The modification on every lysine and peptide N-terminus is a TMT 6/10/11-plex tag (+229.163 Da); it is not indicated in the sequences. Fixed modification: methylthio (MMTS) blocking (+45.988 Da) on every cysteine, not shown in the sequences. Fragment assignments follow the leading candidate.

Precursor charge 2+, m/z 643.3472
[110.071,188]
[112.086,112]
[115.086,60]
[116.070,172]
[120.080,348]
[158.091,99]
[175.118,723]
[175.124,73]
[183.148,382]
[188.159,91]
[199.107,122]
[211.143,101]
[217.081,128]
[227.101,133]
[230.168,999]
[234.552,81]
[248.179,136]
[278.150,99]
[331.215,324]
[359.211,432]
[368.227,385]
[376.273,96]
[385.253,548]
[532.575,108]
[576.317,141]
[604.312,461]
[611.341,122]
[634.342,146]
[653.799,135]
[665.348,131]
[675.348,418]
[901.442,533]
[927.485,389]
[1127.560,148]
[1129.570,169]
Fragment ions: 112.086: R-NH3 immonium; 158.091: y1-NH3; 175.118: y1; 183.148: int(PI-CO); 199.107: int(PE-CO); 211.143: int(PI); 227.101: int(PE); 230.168: whole tag; 331.215: a1; 359.211: b1; 368.227: y3-NH3; 385.253: y3; 576.317: a4; 604.312: b4; 611.341: y5; 634.342: precursor-H2O²⁺; 675.348: b5; 901.442: b7; 927.485: y9
Peptide matches:
1) ETGSAPEPIR | 99%
Modified residues: only the fixed ones
Monoisotopic mass: 1284.6877 Da
Explained intensity: 75%
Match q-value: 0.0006
Protein match: Inositol-trisphosphate 3-kinase B (Itpkb, P42335)
Position in protein: 345-354
Precursor neutral mass: 1284.680 Da

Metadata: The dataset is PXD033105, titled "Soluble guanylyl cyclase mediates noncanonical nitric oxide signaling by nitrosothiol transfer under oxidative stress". Species in the dataset: Mus musculus and Rattus norvegicus. Proteins were subjected to digestion with trypsin. Measurements were performed with Q Exactive HF as the instrument.